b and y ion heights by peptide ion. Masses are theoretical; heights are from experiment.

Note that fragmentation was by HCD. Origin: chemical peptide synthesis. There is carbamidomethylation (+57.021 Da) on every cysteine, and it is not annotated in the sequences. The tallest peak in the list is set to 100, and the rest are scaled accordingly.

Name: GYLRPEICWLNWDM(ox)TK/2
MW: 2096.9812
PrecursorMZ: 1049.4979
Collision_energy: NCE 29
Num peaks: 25
147.113 21 y1
221.092 8 b2
248.160 49 y2
334.176 7 b3
395.196 67 y3
490.277 70 b4
510.223 56 y4
644.829 12 b10^2
696.302 27 y5
701.850 8 b11^2
716.373 41 b6
794.890 12 b12^2
810.345 48 y6
829.457 44 b7
923.429 18 y7
989.487 44 b8
1109.508 16 y8
1175.567 38 b9
1269.539 8 y9
1288.651 100 b10
1402.694 74 b11
1588.773 32 b12
1608.719 13 y12
1703.800 71 b13
1850.835 10 b14

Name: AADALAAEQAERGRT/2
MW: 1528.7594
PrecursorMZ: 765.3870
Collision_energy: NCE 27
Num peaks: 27
143.081 2 b2
258.108 10 b3
276.167 1 y2
329.146 15 b4
333.188 6 y3
409.217 10 y7^2
442.230 10 b5
489.289 12 y4
509.257 2 y9^2
513.267 7 b6
544.776 3 y10^2
584.304 4 b7
601.318 5 y11^2
636.836 100 y12^2
689.369 1 y6
694.350 7 y13^2
705.858 25 b14^2
713.346 4 b8
729.868 1 y14^2
817.427 5 y7
841.405 2 b9
912.442 1 b10
946.470 1 y8
1017.507 1 y9
1041.485 2 b11
1088.544 1 y10
1197.586 3 b12

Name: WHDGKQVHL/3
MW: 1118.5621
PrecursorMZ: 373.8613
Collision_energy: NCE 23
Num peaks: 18
132.102 18 y1
248.648 4 y4^2
269.161 19 y2
312.648 2 b5^2
312.695 4 y5^2
324.146 23 b2
341.206 65 y6^2
368.229 10 y3
398.719 16 y7^2
426.212 3 b7^2
439.172 25 b3
467.249 100 y8^2
494.741 20 b8^2
496.194 3 b4
496.288 15 y4
624.289 3 b5
681.404 5 y6
796.431 6 y7

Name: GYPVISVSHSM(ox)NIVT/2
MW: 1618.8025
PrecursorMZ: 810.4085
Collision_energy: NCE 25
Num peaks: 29
120.066 3 y1
219.134 31 y2
221.092 7 b2
318.145 21 b3
332.218 1 y3
417.213 22 b4
530.297 24 b5
587.782 6 b11^2
593.296 1 y5
617.329 6 b6
644.803 75 b12^2
680.328 2 y6
700.366 24 y13^2
701.345 100 b13^2
716.398 3 b7
750.879 26 b14^2
803.430 2 b8
817.387 4 y7
904.419 10 y8
940.489 4 b9
1003.488 5 y9
1027.521 3 b10
1090.520 23 y10
1174.556 10 b11
1203.604 15 y11
1288.599 21 b12
1302.672 3 y12
1399.725 5 y13
1401.683 27 b13

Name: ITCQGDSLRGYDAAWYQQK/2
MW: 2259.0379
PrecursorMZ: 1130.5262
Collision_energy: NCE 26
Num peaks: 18
275.171 46 y2
403.230 48 y3
566.293 77 y4
675.277 32 b6
752.373 34 y5
793.392 31 y13^2
894.447 74 y7
1023.460 52 y17^2
1031.494 44 b9
1057.473 50 b18^2
1073.984 43 y18^2
1251.579 27 b11
1366.606 91 b12
1508.680 100 b14
1585.776 42 y13
1694.759 80 b15
1857.823 90 b16
1985.881 41 b17

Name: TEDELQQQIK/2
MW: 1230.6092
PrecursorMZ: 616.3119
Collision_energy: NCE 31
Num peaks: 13
147.113 31 y1
231.098 76 b2
260.197 11 y2
346.124 30 b3
388.255 14 y3
475.167 21 b4
516.314 27 y4
588.251 8 b5
644.373 41 y5
757.457 34 y6
886.499 20 y7
1001.526 100 y8
1130.569 7 y9